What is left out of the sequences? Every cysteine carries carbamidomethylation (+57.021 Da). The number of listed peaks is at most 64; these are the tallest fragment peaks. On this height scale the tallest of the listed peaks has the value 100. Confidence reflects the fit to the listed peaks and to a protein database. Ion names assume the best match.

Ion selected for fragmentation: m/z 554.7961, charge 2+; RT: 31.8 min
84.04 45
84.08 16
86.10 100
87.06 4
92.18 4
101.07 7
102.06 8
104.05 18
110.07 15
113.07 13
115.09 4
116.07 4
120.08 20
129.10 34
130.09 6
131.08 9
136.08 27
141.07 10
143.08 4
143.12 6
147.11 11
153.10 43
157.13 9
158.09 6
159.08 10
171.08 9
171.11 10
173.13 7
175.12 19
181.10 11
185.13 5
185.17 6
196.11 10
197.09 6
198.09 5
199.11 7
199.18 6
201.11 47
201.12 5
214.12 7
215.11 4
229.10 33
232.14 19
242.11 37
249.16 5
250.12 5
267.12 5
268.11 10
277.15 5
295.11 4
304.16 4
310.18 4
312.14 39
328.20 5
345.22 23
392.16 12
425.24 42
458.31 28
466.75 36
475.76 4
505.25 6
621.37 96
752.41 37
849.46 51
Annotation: 175.12 [y1 +R]; 232.14 [y2 +G]; 345.22 [y3 +L]; 458.31 [y4 +L]; 621.37 [y5 +Y]; 752.41 [y6 +M]; 849.46 [y7 +P]; 425.24 [y7++]; 475.76 [y8++ +T]; 159.08 [b2 +AS]; 158.09 [y1-NH3]; 215.11 [y2-NH3]; 328.20 [y3-NH3]; 466.75 [y8-H2O++]; 141.07 [b2-H2O]; 242.11 [b3-H2O]; 131.08 [a2]; 143.12 [int. LG-CO]; 171.11 [int. LG]; 181.10 [int. TP-H2O]; 199.11 [int. TP]; 201.11 [int. PM-CO]; 229.10 [int. PM]; 249.16 [int. YL-CO]; 267.12 [int. MY-CO]; 277.15 [int. YL]; 295.11 [int. MY]; 392.16 [int. PMY]; 505.25 [int. PMYL]; 86.10 [immonium L/I]; 104.05 [immonium M]; 136.08 [immonium Y]
Leading candidate: ASTPMYLLGR - confident, 99%
Modified residues: none | Precursor error: +2.7 ppm | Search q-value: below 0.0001

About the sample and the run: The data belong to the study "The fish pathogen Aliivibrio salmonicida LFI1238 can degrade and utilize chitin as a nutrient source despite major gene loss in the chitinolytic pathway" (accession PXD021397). The origin of the sample is Aliivibrio salmonicida LFI1238. Sample conditions: strain: LFI1238; medium: minimal medium with 1% beta-chitin as sole carbon source; time: mid-exponential phase. Protease used: trypsin. Instrument: Q Exactive, HCD.